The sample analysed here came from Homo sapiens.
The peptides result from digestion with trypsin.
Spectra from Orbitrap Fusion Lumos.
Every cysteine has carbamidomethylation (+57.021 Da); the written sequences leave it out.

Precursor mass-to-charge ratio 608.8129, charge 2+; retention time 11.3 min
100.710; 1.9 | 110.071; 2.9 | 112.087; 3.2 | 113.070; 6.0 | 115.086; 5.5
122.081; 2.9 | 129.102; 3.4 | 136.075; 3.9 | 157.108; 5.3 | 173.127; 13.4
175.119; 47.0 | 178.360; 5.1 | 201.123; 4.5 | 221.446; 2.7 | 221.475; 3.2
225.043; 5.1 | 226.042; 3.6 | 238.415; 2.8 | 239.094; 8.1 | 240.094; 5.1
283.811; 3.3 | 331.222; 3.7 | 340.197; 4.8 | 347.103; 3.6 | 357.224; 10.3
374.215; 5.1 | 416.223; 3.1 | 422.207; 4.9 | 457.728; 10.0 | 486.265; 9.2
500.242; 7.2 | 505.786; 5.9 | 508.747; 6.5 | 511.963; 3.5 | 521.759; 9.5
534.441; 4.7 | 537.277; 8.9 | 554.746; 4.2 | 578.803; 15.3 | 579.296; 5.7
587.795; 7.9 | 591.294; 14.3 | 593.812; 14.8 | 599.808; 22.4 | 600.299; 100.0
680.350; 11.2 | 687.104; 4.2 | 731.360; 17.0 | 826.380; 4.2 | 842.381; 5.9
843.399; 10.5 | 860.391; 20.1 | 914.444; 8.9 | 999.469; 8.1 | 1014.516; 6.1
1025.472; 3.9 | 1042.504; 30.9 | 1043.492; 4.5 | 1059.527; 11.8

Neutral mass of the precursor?
It is 1215.611 Da, since (m/z − 1.00728) × 2 gives that value.

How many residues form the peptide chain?
Residues: 10.

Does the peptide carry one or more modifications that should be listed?
No modification to report.

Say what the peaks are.
110.07 -> immonium H; 112.09 -> immonium R-NH3; 136.08 -> immonium Y; 157.11 -> y1-H2O; 173.13 -> a2; 175.12 -> y1; 201.12 -> b2; 340.20 -> b3-NH3; 357.22 -> b3; 374.22 -> y3; 422.21 -> b7^2; 457.73 -> b8^2; 486.27 -> b4; 500.24 -> y8-NH3^2; 508.75 -> y8^2; 521.76 -> b9^2; 537.28 -> y4; 599.81 -> precursor-H2O^2; 600.30 -> precursor-NH3^2; 680.35 -> b6; 731.36 -> y6; 826.38 -> b7-NH3; 842.38 -> y7-H2O; 843.40 -> b7; 860.39 -> y7; 914.44 -> b8; 999.47 -> y8-NH3; 1014.52 -> a9; 1025.47 -> b9-NH3; 1042.50 -> b9

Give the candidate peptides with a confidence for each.
SLREGHYAQR
P(correct): 99%

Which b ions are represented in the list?
b2, b3, b4, b6, b7, b8 and b9.

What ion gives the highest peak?
You are looking at precursor-NH3^2 at m/z 600.299, which corresponds to the whole peptide after loss of ammonia.

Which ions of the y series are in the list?
y1, y3, y4, y6, y7 and y8.

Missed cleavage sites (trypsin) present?
The count is 1, after R3.